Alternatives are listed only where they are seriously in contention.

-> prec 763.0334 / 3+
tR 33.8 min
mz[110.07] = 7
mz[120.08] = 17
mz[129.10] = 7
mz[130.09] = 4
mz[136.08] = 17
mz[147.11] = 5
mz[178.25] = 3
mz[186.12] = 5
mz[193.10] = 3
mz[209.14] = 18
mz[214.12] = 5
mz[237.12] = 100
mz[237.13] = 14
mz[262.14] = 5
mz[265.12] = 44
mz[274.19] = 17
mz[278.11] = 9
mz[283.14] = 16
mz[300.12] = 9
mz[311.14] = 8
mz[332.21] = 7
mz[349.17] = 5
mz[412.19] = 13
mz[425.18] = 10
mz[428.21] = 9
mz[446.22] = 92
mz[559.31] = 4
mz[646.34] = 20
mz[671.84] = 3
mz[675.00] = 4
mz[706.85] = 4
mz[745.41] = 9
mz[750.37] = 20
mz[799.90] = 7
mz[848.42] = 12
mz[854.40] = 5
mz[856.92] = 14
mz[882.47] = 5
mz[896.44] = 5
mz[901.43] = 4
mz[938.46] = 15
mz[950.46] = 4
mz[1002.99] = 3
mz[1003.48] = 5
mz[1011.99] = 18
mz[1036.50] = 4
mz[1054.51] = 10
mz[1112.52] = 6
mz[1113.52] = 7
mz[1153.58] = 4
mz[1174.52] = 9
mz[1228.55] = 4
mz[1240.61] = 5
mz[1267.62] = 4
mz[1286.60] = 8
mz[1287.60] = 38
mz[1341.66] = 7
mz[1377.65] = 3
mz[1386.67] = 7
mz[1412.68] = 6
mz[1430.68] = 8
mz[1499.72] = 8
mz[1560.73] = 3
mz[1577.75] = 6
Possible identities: {"TYFYNVSATKDDHVSIPSDK": 0.99}
Modified residues: none
Formula: C102H151N25O35
Theoretical neutral mass: 2286.0804 Da
Precursor mass error: -0.9 ppm
Share of listed intensity explained: 77%
Explained peaks:
- immonium H, 110.07
- immonium F, 120.08
- y1-18, 129.10
- y1-17, 130.09
- immonium Y, 136.08
- y1, 147.11
- internal NV-28, 186.12
- internal HV-28, 209.14
- internal NV, 214.12
- a2, 237.12
- internal HV, 237.13
- y2, 262.14
- b2, 265.12
- internal YN, 278.11
- internal YF-28, 283.14
- internal PSD, 300.12
- internal YF, 311.14
- y3, 349.17
- b3, 412.19
- internal FYN, 425.18
- y4-18, 428.21
- y4, 446.22
- y5, 559.31
- y6, 646.34
- y18(3+), 675.00
- y13(2+), 706.85
- y7, 745.41
- y14(2+), 750.37
- y15(2+), 799.90
- y16(2+), 856.92
- y8, 882.47
- y17(2+), 938.46
- y18-18(2+), 1002.99
- y18-17(2+), 1003.48
- y18(2+), 1011.99
- y10, 1112.52
- y10 isotope, 1113.52
- y11, 1240.61
- y12, 1341.66
- y14, 1499.72

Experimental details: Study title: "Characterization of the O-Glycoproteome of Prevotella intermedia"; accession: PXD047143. The sample originates from Prevotella intermedia ATCC 25611 = DSM 20706. Sample details: strain: ATCC 25611. The protease used was trypsin. For these measurements the instrument was Orbitrap Fusion Lumos.